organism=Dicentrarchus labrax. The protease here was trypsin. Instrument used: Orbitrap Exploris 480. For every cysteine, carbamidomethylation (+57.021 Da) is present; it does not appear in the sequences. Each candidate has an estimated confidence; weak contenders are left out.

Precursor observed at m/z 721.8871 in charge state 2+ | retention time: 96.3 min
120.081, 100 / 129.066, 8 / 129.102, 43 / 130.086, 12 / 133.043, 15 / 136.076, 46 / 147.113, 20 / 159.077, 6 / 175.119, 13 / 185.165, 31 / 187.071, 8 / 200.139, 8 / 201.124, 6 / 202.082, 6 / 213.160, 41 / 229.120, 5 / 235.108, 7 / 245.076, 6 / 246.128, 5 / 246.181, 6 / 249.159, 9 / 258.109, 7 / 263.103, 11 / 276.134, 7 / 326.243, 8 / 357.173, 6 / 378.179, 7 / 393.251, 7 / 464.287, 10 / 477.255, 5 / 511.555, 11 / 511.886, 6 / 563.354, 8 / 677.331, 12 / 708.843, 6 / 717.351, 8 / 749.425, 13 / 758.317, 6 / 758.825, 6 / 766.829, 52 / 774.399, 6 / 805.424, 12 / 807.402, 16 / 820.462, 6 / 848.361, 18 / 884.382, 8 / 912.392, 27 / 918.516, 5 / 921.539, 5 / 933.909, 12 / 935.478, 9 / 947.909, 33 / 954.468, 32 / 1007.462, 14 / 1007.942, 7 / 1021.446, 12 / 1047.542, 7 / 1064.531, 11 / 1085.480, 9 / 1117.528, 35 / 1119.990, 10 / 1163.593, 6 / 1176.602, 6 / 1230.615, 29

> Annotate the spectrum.
  175.119 y1
  807.402 y6
  954.468 y7
  1117.528 y8
  1230.615 y9
  213.160 b2
  326.243 b3
  185.165 a2
  120.081 imm. F
  136.076 imm. Y

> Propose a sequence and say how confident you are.
#1 VLLYFNELFER - secure, 99%

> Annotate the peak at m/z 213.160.
The identity of the m/z 213.160 peak is b2: the first 2 residues (VL), charge 1+.

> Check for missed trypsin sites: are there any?
Missed cleavages: none.

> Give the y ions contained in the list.
y1, y6, y7, y8 and y9.